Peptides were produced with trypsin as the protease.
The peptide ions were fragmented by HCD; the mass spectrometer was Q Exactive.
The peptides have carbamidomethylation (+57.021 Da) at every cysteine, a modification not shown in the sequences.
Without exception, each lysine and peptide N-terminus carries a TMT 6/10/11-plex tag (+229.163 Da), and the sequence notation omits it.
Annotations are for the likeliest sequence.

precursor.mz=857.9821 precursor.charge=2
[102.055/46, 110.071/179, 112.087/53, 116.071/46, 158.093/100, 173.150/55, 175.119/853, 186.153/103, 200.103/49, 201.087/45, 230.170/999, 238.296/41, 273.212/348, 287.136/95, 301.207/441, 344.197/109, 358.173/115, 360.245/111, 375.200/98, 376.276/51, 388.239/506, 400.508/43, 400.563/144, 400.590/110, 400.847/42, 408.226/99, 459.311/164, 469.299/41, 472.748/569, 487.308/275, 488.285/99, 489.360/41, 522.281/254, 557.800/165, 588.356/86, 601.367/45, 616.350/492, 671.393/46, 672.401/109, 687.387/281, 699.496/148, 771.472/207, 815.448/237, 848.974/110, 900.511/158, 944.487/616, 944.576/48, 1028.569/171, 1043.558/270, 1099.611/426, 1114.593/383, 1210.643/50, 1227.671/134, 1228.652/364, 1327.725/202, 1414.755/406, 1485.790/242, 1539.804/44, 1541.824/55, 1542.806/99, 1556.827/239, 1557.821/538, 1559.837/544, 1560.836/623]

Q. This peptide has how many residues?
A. 14 residues long.

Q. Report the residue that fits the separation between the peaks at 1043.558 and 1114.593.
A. The gap comes to 71.035. The residue that fits is alanine (A), residue mass 71.037.

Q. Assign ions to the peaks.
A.
175.119,y1 +R
375.200,y3 +AE
488.285,y4 +L
601.367,y5 +L
672.401,y6 +A
771.472,y7 +V
900.511,y8 +E
1028.569,y9 +Q
1099.611,y10 +A
1228.652,y11 +E
1327.725,y12 +V
1414.755,y13 +S
301.207,b1 +A
388.239,b2 +S
487.308,b3 +V
616.350,b4 +E
687.387,b5 +A
815.448,b6 +Q
944.487,b7 +E
1043.558,b8 +V
1114.593,b9 +A
1227.671,b10 +L
158.093,y1-NH3
287.136,y2-NH3
358.173,y3-NH3
469.299,b3-H2O
1210.643,b10-NH3
273.212,a1
360.245,a2
459.311,a3
588.356,a4
848.974,precursor-H2O 2+
200.103,internal-AQ
201.087,internal-EA
102.055,imm(E)
112.087,imm(R-NH3)
230.170,tag ion

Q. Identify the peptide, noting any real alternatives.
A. ASVEAQEVALLAER
Match confidence: near certain

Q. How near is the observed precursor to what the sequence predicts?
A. Theoretical m/z 857.9805; mass error +1.9 ppm.

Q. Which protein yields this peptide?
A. Coiled-coil domain-containing protein 88B (Ccdc88b, D3ZTC4), residues 1128 to 1141 (not unique: other genes encoding it, 1).